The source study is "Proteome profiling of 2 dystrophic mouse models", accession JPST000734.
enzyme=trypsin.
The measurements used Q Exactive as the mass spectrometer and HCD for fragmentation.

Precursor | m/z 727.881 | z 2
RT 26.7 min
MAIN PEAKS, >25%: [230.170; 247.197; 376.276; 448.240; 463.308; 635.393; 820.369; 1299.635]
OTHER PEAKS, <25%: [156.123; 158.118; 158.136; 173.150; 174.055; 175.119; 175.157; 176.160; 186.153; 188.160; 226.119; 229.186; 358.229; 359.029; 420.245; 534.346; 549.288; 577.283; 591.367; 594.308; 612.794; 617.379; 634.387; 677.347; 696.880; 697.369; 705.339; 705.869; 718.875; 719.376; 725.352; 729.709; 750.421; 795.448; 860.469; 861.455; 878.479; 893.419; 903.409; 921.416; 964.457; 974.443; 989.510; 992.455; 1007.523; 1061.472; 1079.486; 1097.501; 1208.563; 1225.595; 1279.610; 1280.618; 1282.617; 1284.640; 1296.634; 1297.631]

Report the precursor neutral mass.
The neutral mass is 1453.747 Da, from (m/z − 1.00728) × 2.

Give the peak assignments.
230.170 is whole tag | 376.276 is y1 | 420.245 is a1 | 448.240 is b1 | 463.308 is y2 | 534.346 is y3 | 549.288 is a2 | 577.283 is b2 | 617.379 is y4-H2O | 635.393 is y4 | 677.347 is a3 | 705.339 is b3 | 718.875 is prec-H2O++ | 719.376 is prec-H2O++ isotope | 750.421 is y5 | 820.369 is b4 | 860.469 is y6-H2O | 861.455 is y6-NH3 | 878.479 is y6 | 893.419 is a5 | 903.409 is b5-H2O | 921.416 is b5 | 964.457 is a6 | 974.443 is b6-H2O | 989.510 is y7-H2O | 992.455 is b6 | 1007.523 is y7 | 1061.472 is b7-H2O | 1079.486 is b7

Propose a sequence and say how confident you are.
(tmt)-W(diox)EQDTASK(tmt)
Confidence: probable, 90%

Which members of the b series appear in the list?
b1, b2, b3, b4, b5, b6 and b7.

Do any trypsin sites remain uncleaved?
None.

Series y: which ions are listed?
y1, y2, y3, y4, y5, y6 and y7.

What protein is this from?
Smoothelin-like protein 2 (Smtnl2, Q8CI12), residues 318 to 325.